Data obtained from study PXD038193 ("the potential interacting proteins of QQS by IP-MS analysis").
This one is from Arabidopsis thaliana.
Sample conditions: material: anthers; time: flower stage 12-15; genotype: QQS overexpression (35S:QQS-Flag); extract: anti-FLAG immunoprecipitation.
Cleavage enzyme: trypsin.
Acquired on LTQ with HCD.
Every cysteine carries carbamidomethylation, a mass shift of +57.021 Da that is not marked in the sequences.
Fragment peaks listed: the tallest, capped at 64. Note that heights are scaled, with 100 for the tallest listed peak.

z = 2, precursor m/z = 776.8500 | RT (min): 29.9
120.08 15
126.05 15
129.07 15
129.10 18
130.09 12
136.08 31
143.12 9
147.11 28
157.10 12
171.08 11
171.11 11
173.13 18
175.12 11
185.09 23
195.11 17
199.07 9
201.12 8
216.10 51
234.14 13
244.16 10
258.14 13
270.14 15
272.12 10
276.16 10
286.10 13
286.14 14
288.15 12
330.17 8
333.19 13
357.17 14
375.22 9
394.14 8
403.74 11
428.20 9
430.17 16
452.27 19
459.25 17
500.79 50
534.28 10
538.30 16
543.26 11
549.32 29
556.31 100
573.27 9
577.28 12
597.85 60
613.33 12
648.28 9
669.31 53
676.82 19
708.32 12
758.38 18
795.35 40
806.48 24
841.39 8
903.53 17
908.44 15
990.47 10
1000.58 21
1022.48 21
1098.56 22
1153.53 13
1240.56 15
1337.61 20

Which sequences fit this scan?
TNPSMNLSMSDVEK (prob. 0.99)

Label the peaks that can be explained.
669.31 y12++ | 216.10 b2 | 795.35 y7 | 147.11 y1 | 1022.48 y9 | 1337.61 y12 | 129.10 y1-H2O | 430.17 internal NPSM | 908.44 y8 | 1240.56 y11 | 1153.53 y10 | 258.14 y2-H2O | 708.32 y6 | 130.09 y1-NH3 | 577.28 y5 | 543.26 internal PSMNL | 276.16 y2 | 199.07 b2-NH3 | 375.22 y3
Further peaks fit a co-eluting peptide: SSIAPPPPPPPPVTAK/2 at m/z 776.94, with 288.15 b3 | 806.48 y8 | 903.53 y9 | 1000.58 y10